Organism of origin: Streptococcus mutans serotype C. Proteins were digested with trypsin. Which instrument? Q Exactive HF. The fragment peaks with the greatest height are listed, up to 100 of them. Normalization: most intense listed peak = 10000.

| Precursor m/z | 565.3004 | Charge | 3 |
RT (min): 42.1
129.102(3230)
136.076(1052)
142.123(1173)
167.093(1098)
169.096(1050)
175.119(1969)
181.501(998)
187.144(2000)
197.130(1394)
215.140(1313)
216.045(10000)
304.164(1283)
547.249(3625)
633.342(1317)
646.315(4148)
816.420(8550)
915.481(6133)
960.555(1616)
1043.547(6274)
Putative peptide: LTEIGHQVGLVNEER [secure]
Cleavages seen: 8 of 14 | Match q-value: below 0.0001 | Protein's organism: Streptococcus mutans | Neutral mass: 1692.879 Da | Residues whose order the peaks leave open: L1-T2, E3-H6, G9-L10, N12-E13
Assigned peaks: [(175.119, "y(1)"), (187.144, "a(2)"), (197.130, "b(2)-H2O"), (215.140, "b(2)"), (304.164, "y(2)"), (547.249, "y(4)"), (633.342, "b(6)-H2O"), (646.315, "y(5)"), (816.420, "y(7)"), (915.481, "y(8)"), (1043.547, "y(9)")]